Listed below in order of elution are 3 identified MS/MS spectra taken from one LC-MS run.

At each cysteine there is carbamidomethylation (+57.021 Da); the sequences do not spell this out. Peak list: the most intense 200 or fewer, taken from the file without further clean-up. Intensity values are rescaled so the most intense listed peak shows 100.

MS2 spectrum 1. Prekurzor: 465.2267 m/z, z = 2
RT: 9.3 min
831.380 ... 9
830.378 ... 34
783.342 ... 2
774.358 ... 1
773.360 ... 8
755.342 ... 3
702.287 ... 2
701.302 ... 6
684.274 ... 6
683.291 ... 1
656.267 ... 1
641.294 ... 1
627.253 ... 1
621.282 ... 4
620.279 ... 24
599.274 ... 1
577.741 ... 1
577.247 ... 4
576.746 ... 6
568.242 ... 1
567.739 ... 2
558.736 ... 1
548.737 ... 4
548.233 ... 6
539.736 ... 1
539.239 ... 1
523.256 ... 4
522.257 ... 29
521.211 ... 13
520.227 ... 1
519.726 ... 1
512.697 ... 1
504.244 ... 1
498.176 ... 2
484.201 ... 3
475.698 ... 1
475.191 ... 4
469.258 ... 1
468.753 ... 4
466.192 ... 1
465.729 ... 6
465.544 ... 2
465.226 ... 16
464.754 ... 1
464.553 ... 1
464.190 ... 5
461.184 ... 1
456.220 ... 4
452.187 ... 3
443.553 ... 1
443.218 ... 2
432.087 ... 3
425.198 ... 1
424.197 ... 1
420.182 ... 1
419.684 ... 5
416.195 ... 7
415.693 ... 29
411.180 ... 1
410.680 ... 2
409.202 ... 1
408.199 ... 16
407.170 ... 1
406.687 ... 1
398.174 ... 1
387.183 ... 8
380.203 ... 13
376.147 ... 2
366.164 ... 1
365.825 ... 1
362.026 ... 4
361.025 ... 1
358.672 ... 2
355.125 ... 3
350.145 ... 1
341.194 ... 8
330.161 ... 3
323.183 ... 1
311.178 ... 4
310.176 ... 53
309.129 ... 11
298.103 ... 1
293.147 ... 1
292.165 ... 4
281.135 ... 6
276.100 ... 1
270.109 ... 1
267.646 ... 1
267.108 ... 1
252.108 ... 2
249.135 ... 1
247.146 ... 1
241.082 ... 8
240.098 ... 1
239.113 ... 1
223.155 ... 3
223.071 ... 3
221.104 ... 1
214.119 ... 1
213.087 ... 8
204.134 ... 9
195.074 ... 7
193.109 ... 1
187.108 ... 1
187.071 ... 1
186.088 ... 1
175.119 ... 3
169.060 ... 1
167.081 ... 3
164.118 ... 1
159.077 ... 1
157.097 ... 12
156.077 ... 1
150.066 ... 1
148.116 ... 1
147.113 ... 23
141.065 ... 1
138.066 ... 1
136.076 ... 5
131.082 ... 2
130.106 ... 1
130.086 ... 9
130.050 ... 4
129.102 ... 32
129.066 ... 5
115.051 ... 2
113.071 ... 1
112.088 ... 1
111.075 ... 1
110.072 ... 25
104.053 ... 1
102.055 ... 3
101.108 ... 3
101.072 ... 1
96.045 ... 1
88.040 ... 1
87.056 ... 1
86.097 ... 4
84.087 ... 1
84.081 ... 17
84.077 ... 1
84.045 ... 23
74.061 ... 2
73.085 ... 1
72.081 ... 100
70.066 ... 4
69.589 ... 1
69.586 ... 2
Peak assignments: y1 +K 147.113, y2 +Y 310.176, y4 +PD 522.257, y5++ +H 330.161, y6++ +G 358.672, y7 +G 773.360, y7++ 387.183, y8 +G 830.378, y8++ 415.693, b2 +VG 157.097, b3 +G 214.119, b5 +GH 408.199, b7 +PD 620.279, b8 +Y 783.342, y1-NH3 130.086, y2-H2O 292.165, y2-NH3 293.147, y4-H2O 504.244, y7-H2O 755.342, y8-H2O++ 406.687, a2 129.102, a5 380.203, precursor-H2O++ 456.220, precursor++ 465.226, int GG-CO 87.056, int GG 115.051, int PD 213.087, int GGH 252.108, int GGGH 309.129, int HPD 350.145, int PDY 376.147, int GHPD 407.170, immonium P 70.066, immonium V 72.081, immonium K-NH3 84.081, immonium D 88.040, immonium K 101.108, immonium H 110.072, immonium Y 136.076, immonium V isotope 73.085, immonium H isotope 111.075, a2 isotope 130.106, y1 isotope 148.116, y2 isotope 311.178, b5 isotope 409.202, y8++ isotope 416.195, precursor++ isotope 465.729, y4 isotope 523.256, b7 isotope 621.282, y7 isotope 774.358, y8 isotope 831.380
Top candidate: VGGGHPDYK - confident
Monoisotopic mass: 928.4403 Da
Explained intensity: 69%
Residues whose order the peaks leave open: P6-D7

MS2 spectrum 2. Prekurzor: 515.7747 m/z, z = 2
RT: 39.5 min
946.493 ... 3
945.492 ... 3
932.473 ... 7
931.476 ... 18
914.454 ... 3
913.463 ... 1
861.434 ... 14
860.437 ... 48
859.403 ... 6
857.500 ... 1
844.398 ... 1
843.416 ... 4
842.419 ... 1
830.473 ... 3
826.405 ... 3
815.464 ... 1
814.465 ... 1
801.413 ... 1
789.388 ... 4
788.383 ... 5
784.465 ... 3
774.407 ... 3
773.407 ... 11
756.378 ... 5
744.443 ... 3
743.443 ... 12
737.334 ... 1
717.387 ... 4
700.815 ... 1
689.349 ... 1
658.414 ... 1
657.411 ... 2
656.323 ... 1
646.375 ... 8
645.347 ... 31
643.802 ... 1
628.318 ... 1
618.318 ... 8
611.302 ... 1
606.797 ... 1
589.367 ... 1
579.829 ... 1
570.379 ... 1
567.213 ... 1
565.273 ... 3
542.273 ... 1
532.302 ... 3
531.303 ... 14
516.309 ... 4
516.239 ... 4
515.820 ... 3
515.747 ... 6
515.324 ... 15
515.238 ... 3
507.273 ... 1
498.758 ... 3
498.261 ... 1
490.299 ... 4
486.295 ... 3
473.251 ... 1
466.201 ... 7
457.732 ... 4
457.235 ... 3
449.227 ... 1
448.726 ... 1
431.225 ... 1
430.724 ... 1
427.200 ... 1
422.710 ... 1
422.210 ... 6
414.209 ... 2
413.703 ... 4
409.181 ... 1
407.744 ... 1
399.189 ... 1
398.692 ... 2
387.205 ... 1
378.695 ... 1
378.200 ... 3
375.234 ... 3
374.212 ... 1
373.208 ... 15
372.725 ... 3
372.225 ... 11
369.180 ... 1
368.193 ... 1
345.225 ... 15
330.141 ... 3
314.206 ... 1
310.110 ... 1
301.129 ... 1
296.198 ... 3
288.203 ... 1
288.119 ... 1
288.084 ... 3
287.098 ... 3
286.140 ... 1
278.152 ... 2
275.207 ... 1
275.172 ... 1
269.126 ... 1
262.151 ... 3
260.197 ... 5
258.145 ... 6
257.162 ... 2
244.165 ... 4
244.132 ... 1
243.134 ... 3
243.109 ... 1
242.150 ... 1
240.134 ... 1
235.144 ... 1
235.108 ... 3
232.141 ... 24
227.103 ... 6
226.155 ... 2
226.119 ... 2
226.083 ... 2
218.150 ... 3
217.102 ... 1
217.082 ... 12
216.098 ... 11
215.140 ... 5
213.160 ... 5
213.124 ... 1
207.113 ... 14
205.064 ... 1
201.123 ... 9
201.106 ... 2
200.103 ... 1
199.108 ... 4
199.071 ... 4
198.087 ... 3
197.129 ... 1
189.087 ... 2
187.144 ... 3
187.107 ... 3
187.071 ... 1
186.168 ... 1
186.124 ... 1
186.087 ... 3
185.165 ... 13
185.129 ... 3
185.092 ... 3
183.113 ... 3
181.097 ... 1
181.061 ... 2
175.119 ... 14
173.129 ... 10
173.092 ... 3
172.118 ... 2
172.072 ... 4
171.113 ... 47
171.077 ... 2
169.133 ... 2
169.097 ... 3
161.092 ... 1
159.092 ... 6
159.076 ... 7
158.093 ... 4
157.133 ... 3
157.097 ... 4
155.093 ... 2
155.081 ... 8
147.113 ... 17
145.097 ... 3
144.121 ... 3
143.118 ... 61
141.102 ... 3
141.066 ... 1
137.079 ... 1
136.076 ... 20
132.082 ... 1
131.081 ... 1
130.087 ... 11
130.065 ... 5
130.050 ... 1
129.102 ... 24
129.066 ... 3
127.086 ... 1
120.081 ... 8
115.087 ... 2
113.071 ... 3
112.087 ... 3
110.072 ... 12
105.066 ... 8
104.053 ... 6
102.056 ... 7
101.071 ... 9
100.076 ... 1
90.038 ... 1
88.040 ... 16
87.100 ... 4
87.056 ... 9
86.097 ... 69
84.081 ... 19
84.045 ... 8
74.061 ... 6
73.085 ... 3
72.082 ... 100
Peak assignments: y1 +R 175.119, y2 +G 232.141, y3 +I 345.225, y4 +W 531.303, y5 +N 645.347, y6 +Q 773.407, y6++ 387.205, y7 +S 860.437, y7++ 430.724, y8 +A 931.476, b2 +VA 171.113, b3 +S 258.145, y1-NH3 158.093, y5-NH3 628.318, y6-NH3 756.378, y6-NH3++ 378.695, y7-H2O 842.419, y7-NH3 843.416, y7-NH3++ 422.210, y8-H2O 913.463, y8-NH3 914.454, y8-H2O++ 457.235, y8-NH3++ 457.732, b3-H2O 240.134, b4-H2O 368.193, b4-NH3 369.180, a2 143.118, int AS-CO 131.081, int AS-H2O 141.066, int AS 159.076, int SQ-H2O 198.087, int SQ 216.098, int QN 243.109, int NW 301.129, int SQN 330.141, int QNWI 542.273, immonium V 72.082, immonium Q-NH3 84.045, immonium L/I 86.097, immonium N 87.056, immonium Q 101.071, immonium R-NH3 112.087, immonium W 159.092, immonium V isotope 73.085, immonium L/I isotope 87.100, a2 isotope 144.121, b2 isotope 172.118, int SQ isotope 217.102, y7-NH3++ isotope 422.710, y7++ isotope 431.225, y4 isotope 532.302, y6 isotope 774.407, y7 isotope 861.434, y8 isotope 932.473
Top candidate: VASQNWIGR - confident
Monoisotopic mass: 1029.5356 Da
Explained intensity: 51%
Residues whose order the peaks leave open: none

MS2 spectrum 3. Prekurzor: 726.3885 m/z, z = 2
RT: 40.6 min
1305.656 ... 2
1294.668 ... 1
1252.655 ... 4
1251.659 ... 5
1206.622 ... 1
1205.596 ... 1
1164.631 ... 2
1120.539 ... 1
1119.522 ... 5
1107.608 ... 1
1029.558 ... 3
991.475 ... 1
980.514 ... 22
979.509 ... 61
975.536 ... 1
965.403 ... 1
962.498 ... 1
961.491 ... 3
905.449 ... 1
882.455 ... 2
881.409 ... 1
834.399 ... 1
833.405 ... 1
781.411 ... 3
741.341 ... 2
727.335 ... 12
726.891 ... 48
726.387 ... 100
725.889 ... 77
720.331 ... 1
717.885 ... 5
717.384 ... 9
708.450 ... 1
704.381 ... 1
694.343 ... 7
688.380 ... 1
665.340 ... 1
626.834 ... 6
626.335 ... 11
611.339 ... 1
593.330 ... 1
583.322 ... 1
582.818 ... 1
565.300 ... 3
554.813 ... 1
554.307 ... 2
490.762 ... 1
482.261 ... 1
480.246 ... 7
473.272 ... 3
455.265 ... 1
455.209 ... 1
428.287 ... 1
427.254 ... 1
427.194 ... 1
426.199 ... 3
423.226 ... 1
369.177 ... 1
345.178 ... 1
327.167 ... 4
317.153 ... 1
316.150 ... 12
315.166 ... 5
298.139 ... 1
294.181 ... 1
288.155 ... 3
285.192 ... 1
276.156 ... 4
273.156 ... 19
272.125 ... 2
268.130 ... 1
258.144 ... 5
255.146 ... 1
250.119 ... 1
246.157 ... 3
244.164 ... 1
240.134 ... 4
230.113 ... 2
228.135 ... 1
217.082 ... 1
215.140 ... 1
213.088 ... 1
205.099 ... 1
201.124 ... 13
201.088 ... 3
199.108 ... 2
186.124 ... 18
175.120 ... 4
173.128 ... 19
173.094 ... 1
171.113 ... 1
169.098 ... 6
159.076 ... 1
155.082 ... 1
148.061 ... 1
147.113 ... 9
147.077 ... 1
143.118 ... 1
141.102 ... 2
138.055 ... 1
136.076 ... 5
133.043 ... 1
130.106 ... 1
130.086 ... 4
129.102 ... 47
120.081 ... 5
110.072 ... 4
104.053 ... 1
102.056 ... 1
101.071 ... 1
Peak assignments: y1 +K 147.113, y2 +E 276.156, y3 +F 423.226, y4 +G 480.246, y5 +I 593.330, y7 +ST 781.411, y8 +T 882.455, y9 +P 979.509, y10 +K 1107.608, y10++ 554.307, y11 +G 1164.631, y11++ 582.818, y12 +S 1251.659, y12++ 626.335, b2 +SL 201.124, b3 +S 288.155, b4 +G 345.178, b5 +K 473.272, b11 1029.558, y1-H2O 129.102, y1-NH3 130.086, y2-H2O 258.144, y9-H2O 961.491, b4-H2O 327.167, b5-H2O 455.265, a2 173.128, precursor-H2O++ 717.384, precursor++ 726.387, int IG-CO 143.118, int IG 171.113, int GK 186.124, int PT 199.108, int GF 205.099, int TI 215.140, int SGK-H2O 255.146, int SGK 273.156, immonium E 102.056, immonium F 120.081, y1-H2O isotope 130.106, y10++ isotope 554.813, y11++ isotope 583.322, y12++ isotope 626.834, precursor-H2O++ isotope 717.885, precursor++ isotope 726.891, y9-H2O isotope 962.498, y9 isotope 980.514, y12 isotope 1252.655
Top candidate: SLSGKPTSTIGFEK - confident
Monoisotopic mass: 1450.7668 Da
Explained intensity: 69%
Residues whose order the peaks leave open: S1-L2, S8-T9

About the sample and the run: Species: Methylocystis hydrogenophila. Recorded for this sample: strain: SC2; material: cells. Digested with trypsin. For these measurements the instrument was Q Exactive.